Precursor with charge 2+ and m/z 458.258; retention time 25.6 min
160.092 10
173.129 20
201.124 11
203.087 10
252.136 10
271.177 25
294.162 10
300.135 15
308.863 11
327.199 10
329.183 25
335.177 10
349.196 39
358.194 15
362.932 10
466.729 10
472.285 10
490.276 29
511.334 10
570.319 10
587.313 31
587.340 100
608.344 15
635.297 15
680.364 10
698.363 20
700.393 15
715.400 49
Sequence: SIQPAMLR
ID confidence: good, 90%
Molecular formula: C39H70N12O11S | Calculated monoisotopic mass: 914.5008 Da | Intensity explained: 55% | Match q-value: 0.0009 | Protein: Glycine dehydrogenase (decarboxylating) (gcvP, Q8XD33) | Position in protein: 462-469 | Neutral mass: 914.501 Da | Stretches of unproven order: S1-I2, A5-R8
Peak labels: y4+ 490.276, y5+ +P 587.340, y6+ +Q 715.400, y6++ 358.194, b2+ +SI 201.124, b3+ +Q 329.183, y2-NH3+ 271.177, y6-NH3+ 698.363, a2+ 173.129, internal-AM 203.087

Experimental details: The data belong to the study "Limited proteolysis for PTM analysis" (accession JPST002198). The digest was prepared with trypsin. Acquired on TripleTOF 5600.